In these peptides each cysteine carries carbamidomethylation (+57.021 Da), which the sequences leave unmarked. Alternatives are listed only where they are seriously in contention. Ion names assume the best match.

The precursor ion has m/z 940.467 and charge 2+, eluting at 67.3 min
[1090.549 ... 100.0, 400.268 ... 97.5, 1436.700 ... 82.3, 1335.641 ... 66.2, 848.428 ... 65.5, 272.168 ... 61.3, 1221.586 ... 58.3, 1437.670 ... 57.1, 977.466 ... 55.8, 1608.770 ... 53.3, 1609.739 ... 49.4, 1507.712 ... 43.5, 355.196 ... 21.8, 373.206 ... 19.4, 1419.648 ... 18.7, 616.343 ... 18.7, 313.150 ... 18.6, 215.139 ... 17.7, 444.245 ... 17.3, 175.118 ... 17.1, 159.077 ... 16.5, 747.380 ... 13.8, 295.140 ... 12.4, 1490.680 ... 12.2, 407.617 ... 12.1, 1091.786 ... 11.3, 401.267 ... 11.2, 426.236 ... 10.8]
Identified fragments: y1 +R at 175.12, y2 +P at 272.17, y3 +K at 400.27, y5 +TD at 616.34, y6 +M at 747.38, y7 +T at 848.43, y8 +E at 977.47, y9 +L at 1090.55, y10 +M at 1221.59, y11 +N at 1335.64, y12 +T at 1436.70, y13 +A at 1507.71, b2 +SA at 159.08, b4 +IT at 373.21, b5 +A at 444.25, b15 at 1608.77, y12-17 at 1419.65, y13-17 at 1490.68, b4-18 at 355.20, b5-18 at 426.24, int IT at 215.14
ID: SAITATNMLETMTDKPR
Confidence: 99%
PTMs: none
Molecular formula: C77H134N22O28S2
Calculated monoisotopic mass: 1878.9179 Da
Explained intensity: 83%
Protein match: Pyruvate kinase (pyk, A0AAX1K3G1)
Position in protein: 301-317
Taxon: Streptococcus mutans
Order not shown by the fragments: S1-A2, I3-T4, T13-D14

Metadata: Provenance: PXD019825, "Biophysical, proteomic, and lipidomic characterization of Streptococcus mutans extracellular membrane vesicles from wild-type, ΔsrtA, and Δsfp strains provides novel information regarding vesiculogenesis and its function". The specimen is from Streptococcus mutans serotype C. The sample: material: cytoplasmic membrane; medium: Terleckyj defined medium; genotype: srtA deletion. Protein cleavage by trypsin. MS instrument: Q Exactive HF.